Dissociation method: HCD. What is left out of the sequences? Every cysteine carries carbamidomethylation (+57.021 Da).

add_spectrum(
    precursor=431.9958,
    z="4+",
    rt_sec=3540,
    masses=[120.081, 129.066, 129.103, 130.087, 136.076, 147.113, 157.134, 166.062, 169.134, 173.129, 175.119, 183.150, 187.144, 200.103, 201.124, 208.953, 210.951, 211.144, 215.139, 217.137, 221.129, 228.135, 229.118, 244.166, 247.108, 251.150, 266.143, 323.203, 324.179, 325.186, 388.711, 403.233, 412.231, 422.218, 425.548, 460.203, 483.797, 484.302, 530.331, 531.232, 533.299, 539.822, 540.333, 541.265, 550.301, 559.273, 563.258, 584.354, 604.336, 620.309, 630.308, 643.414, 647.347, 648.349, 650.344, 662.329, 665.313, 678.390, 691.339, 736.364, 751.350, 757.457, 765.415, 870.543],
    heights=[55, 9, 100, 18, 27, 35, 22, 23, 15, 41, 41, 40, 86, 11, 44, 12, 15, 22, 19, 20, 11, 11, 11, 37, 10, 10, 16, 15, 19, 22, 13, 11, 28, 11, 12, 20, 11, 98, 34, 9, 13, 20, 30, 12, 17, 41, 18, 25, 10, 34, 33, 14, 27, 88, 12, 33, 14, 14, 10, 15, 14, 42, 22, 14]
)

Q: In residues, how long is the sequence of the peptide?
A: The peptide has 16 residues.

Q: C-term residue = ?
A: Lysine, K.

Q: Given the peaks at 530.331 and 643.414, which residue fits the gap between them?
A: That is a gap of 113.083, so it matches leucine or isoleucine (L/I) (residue mass 113.084).

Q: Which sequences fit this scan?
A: SKDEVAQPLNLSAKPK
Confidence in the match: 0.99

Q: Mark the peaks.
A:
129.103: y1-H2O
130.087: y1-NH3
147.113: y1
244.166: y2
323.203: y9+++
325.186: internal PLN
460.203: b4
484.302: y9++
530.331: y5
539.822: y10-NH3++
541.265: b5-H2O
559.273: b5
630.308: b6
643.414: y6
757.457: y7
870.543: y8

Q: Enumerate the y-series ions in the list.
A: y1, y2, y5, y6, y7, y8 and y9.

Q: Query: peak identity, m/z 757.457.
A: The signal at m/z 757.457 is annotated y7: the last 7 residues (NLSAKPK), charge 1+.

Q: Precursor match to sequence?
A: Calculated m/z: 431.9940; error: +4.2 ppm.